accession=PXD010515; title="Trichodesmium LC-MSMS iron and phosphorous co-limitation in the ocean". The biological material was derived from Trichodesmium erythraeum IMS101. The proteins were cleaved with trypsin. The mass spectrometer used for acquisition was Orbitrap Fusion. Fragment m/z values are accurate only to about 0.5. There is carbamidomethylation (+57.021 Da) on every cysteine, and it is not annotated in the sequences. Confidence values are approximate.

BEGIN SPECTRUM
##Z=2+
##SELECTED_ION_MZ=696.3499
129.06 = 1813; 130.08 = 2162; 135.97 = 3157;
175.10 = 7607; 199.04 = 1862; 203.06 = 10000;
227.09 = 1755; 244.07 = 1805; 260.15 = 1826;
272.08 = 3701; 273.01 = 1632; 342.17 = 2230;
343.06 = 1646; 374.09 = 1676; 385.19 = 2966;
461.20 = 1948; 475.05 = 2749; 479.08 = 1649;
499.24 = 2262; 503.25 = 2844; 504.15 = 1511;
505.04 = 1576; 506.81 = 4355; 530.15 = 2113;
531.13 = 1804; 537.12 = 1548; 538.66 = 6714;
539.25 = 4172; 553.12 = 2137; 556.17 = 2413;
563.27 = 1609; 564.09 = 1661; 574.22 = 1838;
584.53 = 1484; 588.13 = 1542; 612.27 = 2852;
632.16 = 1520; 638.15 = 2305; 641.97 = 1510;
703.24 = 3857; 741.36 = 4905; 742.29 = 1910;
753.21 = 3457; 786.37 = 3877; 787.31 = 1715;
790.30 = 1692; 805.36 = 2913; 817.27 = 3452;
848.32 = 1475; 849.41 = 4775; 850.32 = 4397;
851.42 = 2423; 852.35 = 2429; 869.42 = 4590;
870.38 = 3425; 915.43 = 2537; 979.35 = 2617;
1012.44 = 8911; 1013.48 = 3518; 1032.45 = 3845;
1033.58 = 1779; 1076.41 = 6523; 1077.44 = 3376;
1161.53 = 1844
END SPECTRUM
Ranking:
1. MAIPEM[Oxidation]TVQDLK - very strong
Precursor error: +1.2 ppm; Intensity explained: 32%; Backbone bonds with an ion: 8 of 11; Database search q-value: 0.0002; Observed mass: 1390.685 Da; Residues the ladder does not order: M1-A2, Q9-D10, L11-K12
Peak annotations: {"b2": 203.06, "a2": 175.10, "y9(2+)": 538.66, "y9": 1076.41, "y7": 850.32, "y6": 703.24, "y9 M+1": 1077.44, "a4": 385.19, "y4": 503.25, "y8": 979.35, "y7 M+1": 851.42, "y1-17": 130.08, "y2": 260.15, "y1-18": 129.06, "b7": 790.30}